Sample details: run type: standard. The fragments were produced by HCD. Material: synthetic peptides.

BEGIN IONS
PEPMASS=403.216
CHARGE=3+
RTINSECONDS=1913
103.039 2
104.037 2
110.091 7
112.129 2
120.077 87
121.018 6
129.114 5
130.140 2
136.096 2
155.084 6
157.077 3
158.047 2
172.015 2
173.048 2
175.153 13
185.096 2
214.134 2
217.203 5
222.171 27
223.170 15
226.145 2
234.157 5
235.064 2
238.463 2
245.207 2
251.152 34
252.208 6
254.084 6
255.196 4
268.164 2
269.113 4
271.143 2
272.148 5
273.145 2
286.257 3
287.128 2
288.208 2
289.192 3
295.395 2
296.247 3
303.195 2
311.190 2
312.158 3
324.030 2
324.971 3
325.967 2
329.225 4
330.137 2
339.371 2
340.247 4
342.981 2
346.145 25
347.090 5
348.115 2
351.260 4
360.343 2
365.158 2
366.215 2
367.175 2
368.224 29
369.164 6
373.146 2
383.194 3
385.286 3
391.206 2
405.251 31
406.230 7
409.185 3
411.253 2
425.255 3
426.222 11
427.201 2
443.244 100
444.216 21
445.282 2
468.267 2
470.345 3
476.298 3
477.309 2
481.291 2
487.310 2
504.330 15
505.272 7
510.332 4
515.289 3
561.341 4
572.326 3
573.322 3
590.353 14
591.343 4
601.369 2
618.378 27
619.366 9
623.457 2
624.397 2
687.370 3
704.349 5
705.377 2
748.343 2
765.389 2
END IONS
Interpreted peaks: 443.244: y4, 704.349: y6 +NF, 251.152: b2 +HL, 129.114: imm(R)
Shortlist:
* HLPGVNFPGNR, probability 75%
* none of these, probability 25%
Observed mass: 1206.626 Da